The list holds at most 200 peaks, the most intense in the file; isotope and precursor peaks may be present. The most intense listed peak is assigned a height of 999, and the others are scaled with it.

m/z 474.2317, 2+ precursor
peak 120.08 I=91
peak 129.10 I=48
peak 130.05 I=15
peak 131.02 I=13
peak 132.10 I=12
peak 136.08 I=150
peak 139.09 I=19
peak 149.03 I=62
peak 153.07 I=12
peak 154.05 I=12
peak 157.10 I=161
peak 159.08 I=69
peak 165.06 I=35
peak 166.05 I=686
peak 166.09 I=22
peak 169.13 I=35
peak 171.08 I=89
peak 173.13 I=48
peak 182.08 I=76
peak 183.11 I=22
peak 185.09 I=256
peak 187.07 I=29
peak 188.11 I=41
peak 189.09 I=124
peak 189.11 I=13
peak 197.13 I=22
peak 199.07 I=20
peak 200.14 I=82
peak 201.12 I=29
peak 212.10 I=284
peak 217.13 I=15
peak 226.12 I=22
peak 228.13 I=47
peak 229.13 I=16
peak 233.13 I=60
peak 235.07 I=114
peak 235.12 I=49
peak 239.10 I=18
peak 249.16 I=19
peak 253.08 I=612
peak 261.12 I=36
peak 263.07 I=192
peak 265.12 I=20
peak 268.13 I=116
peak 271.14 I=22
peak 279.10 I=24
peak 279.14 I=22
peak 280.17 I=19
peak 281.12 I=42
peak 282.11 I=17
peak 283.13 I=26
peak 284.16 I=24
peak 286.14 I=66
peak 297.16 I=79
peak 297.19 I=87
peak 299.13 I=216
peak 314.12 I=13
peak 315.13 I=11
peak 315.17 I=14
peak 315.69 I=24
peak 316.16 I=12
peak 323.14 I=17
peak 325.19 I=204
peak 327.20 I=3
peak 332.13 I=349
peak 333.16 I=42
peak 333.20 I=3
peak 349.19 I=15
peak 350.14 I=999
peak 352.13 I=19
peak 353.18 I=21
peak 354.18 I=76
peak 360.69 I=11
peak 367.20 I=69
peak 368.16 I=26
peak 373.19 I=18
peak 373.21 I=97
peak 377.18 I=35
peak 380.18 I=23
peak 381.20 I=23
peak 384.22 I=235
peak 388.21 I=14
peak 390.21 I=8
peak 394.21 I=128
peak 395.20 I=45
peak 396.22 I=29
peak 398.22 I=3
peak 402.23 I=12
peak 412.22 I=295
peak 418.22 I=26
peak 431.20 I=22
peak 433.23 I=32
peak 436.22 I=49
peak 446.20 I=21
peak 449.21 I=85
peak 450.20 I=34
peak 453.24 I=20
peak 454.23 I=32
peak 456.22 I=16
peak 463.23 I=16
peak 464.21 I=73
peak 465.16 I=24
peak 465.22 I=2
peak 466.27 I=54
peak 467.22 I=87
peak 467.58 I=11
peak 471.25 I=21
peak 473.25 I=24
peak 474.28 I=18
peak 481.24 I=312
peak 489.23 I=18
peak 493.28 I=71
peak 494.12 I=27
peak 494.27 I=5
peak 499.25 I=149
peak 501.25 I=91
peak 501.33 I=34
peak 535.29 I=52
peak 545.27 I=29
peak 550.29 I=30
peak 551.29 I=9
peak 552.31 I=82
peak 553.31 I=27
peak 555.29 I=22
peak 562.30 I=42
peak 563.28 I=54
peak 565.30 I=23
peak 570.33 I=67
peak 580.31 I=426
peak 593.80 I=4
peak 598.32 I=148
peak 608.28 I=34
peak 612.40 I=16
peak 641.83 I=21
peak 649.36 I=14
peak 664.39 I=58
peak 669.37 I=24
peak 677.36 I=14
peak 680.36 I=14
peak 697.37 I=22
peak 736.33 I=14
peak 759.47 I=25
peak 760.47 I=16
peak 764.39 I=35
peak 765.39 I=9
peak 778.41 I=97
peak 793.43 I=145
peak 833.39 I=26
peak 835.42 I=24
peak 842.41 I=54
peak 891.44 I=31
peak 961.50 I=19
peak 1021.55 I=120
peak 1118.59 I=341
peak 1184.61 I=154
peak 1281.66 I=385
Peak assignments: 157.10 -> a2, 166.05 -> y1, 169.13 -> int. VP-CO, 173.13 -> int. IS-CO, 183.11 -> int. IS-H2O, 185.09 -> b2, 189.09 -> y2-CH4SO, 197.13 -> int. VP, 200.14 -> int. NI-CO, 201.12 -> int. IS, 212.10 -> int. PN, 228.13 -> int. NI, 235.07 -> y2-H2O, 253.08 -> y2, 271.14 -> a3, 281.12 -> b3-H2O, 282.11 -> b3-NH3, 284.16 -> int. SVP, 286.14 -> y3-CH4SO, 297.16 -> int. NIS-H2O, 299.13 -> b3, 315.17 -> int. NIS, 325.19 -> int. PNI, 332.13 -> y3-H2O, 350.14 -> y3, 384.22 -> a4, 394.21 -> b4-H2O, 412.22 -> b4, 431.20 -> y4-H2O, 449.21 -> y4, 471.25 -> a5, 481.24 -> b5-H2O, 499.25 -> b5, 570.33 -> a6, 580.31 -> b6-H2O, 598.32 -> b6, 677.36 -> b7-H2O, 764.39 -> b8-H2O, 765.39 -> b8-H2O iso1, 842.41 -> y8-H2O
Best hit: SPNISVPSM[+15.9949]
Posterior probability: 0.99
Formula: C39H66N10O15S; Monoisotopic mass: 946.4430 Da; Precursor mass error: +6.2 ppm; Explained intensity: 57%; Cleavages seen: 7 of 8; Organism: Homo sapiens; Measured neutral mass: 946.449 Da

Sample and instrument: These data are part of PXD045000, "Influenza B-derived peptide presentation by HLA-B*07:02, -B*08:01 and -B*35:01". Source organism: Homo sapiens. Recorded for this sample: strain: C1R.B*35:01; material: B-lymphoblastoid cells; genotype: transfected with HLA-B*35:01; treatment: uninfected; extract: HLA class I peptides immunopurified with W6/32 antibody; fraction: pool 7. A protease was not used on the sample before the peptides were measured. Acquisition instrument: Q Exactive.